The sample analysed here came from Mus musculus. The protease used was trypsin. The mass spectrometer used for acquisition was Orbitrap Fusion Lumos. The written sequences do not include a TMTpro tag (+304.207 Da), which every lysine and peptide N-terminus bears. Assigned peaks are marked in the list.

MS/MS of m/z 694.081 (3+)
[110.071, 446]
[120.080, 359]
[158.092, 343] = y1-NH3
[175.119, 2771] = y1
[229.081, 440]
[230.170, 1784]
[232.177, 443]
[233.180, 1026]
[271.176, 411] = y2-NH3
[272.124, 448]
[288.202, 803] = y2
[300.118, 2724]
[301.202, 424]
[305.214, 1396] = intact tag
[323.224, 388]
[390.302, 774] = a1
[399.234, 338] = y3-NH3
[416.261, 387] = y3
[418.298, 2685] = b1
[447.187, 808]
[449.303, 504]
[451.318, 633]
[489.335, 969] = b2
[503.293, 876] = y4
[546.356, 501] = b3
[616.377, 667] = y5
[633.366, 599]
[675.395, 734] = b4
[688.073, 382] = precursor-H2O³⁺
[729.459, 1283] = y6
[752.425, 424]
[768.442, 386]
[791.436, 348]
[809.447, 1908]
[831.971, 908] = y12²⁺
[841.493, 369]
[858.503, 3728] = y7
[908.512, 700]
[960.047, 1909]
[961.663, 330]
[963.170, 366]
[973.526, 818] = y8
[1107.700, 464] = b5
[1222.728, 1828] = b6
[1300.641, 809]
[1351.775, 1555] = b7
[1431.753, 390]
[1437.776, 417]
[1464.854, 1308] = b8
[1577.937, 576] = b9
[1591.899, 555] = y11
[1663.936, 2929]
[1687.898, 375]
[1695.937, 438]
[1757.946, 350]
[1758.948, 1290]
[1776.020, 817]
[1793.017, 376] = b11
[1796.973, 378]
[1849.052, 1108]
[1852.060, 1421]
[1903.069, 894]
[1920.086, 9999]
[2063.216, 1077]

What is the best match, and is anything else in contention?
LAGEKDELLSQIR
Certainty: 0.99

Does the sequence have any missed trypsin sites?
n = 1; after K5.